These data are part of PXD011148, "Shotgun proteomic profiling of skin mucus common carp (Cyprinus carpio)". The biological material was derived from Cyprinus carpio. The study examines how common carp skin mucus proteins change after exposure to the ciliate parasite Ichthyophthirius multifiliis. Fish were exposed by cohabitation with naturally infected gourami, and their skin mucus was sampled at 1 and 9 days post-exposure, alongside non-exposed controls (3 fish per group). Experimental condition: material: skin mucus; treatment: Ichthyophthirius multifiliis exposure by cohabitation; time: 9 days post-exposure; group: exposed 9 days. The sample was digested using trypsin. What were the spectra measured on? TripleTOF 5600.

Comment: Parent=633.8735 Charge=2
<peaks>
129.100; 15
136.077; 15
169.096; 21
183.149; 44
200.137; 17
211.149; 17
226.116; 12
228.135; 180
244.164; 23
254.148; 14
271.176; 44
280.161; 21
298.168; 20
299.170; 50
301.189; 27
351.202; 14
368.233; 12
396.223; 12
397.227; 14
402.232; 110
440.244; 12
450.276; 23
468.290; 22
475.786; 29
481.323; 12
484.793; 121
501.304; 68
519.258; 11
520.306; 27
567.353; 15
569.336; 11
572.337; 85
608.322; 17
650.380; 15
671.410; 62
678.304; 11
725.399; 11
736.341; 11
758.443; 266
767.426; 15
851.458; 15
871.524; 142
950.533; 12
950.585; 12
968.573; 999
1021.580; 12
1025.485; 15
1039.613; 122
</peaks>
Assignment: AGVAPLSVAVTGPK
Probability correct: 99%
Elemental formula: C57H99N15O17; Calculated mass: 1265.7343 Da; Error: -1.5 ppm; Bond coverage: 10 of 13; Order not shown by the fragments: A1-V3, P13-K14
Fragment matches:
  244.164 y2
  301.189 y3
  402.232 y4
  501.304 y5
  572.337 y6
  671.410 y7
  758.443 y8
  871.524 y9
  968.573 y10
  484.793 y10²⁺
  1039.613 y11
  520.306 y11²⁺
  228.135 b3
  299.170 b4
  396.223 b5
  129.100 y1-H2O
  950.585 y10-H2O
  475.786 y10-H2O²⁺
  200.137 a3
  271.176 a4
  169.096 int. AP
  567.353 int. PLSVAV